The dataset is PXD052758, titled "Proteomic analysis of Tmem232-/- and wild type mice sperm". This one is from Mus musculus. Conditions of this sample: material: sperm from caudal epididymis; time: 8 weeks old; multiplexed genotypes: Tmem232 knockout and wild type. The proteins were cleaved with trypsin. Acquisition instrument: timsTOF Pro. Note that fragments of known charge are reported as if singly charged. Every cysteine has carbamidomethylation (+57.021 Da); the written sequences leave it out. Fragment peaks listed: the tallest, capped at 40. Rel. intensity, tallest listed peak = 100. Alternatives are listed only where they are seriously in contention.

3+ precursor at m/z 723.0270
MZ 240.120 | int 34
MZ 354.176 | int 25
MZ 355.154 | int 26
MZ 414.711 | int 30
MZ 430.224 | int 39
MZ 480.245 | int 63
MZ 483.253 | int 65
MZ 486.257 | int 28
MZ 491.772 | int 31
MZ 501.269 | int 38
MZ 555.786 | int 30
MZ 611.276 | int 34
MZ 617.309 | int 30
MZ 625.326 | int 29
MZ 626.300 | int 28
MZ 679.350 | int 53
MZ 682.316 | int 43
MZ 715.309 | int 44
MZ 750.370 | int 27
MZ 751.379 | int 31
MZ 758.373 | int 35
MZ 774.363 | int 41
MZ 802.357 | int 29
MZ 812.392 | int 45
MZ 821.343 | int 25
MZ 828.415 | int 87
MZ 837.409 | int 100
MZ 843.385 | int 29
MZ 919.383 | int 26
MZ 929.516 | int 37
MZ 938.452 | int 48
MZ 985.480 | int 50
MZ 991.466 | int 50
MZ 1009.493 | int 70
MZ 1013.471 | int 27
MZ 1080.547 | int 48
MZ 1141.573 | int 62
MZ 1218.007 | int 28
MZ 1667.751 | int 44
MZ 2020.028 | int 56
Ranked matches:
- TVQTAAANAASTAATSAAQN[+0.9840]AFK (confidence 0.85)
Chemical formula: C90H147N27O35; Theoretical neutral mass: 2166.0553 Da; Mass error: +1.8 ppm; Explained intensity: 45%; Bond coverage: 10 of 22; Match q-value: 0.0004; Protein match: Secretory carrier-associated membrane protein 1 (Scamp1, Q8K021); Organism: Mus musculus
Ions assigned:
y4 480.245
y6 679.350
y7 750.370
y8 837.409
y9 938.452
y10 1009.493
y11 1080.547
b4 430.224
b5 501.269
b9 828.415
y10-H2O 991.466
y13-NH3++ 626.300
b5-H2O 483.253
b7-H2O 625.326